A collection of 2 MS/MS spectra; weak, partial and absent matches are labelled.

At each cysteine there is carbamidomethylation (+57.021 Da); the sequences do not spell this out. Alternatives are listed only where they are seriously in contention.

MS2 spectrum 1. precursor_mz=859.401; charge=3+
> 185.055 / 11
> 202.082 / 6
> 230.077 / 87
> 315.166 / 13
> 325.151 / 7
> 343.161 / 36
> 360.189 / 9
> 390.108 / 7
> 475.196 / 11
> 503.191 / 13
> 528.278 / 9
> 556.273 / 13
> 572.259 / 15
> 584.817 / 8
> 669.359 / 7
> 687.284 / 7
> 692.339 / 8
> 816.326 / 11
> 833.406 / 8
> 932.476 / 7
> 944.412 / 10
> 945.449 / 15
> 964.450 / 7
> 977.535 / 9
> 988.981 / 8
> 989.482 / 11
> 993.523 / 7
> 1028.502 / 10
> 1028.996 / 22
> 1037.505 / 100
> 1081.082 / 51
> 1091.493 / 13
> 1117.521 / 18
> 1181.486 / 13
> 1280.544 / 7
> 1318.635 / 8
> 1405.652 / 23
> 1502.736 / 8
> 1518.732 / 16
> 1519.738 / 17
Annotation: 572.259 y(4), 816.326 y(6), 944.412 y(7), 1091.493 y(8), 1318.635 y(10), 1405.652 y(11), 1518.732 y(12), 988.981 y(17)++, 1037.505 y(18)++, 1117.521 y(19)++, 230.077 b(2), 343.161 b(3), 503.191 b(4), 687.284 b(6), 945.449 b(17)++, 1028.502 y(18)-H2O++, 1028.996 y(18)-NH3++, 325.151 b(3)-H2O, 202.082 a(2), 315.166 a(3), 475.196 a(4), 556.273 int(PSGSNI), 989.482 y(17)++ isotope, 1519.738 y(12) isotope
ID: N[Deamidated]NLCPSGSNIISNLFKEDCHQK [55%]; NN[Deamidated]LCPSGSNIISNLFKEDCHQK [45%]
These differ only in where the modification sits.

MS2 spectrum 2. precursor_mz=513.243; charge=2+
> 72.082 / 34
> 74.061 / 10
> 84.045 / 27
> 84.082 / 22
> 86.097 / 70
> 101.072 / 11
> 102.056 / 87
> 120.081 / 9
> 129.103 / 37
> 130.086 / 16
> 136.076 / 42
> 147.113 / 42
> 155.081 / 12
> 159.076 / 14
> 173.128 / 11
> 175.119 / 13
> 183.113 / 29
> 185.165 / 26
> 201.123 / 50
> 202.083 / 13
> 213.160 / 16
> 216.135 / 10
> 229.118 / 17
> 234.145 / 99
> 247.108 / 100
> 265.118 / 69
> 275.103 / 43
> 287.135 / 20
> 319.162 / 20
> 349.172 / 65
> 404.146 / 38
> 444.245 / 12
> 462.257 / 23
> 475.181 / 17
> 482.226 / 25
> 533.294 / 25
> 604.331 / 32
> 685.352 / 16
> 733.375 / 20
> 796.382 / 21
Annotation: 147.113 y(1), 234.145 y(2), 349.172 y(3), 462.257 y(4), 533.294 y(5), 604.331 y(6), 733.375 y(7), 129.103 y(1)-H2O, 130.086 y(1)-NH3, 216.135 y(2)-H2O, 444.245 y(4)-H2O, 275.103 b(2)-H2O, 404.146 b(3)-H2O, 475.181 b(4)-H2O, 102.056 a(1), 265.118 a(2), 201.123 int(LN[Deamidated]-CO), 229.118 int(LN[Deamidated]), 84.045 imm(E-H2O), 84.082 imm(K-NH3), 86.097 imm(L/I), 136.076 imm(Y)
ID: EYEAALN[Deamidated]SK [99%]

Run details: Organism: Homo sapiens. The proteins had been digested by trypsin. Fragmentation = HCD.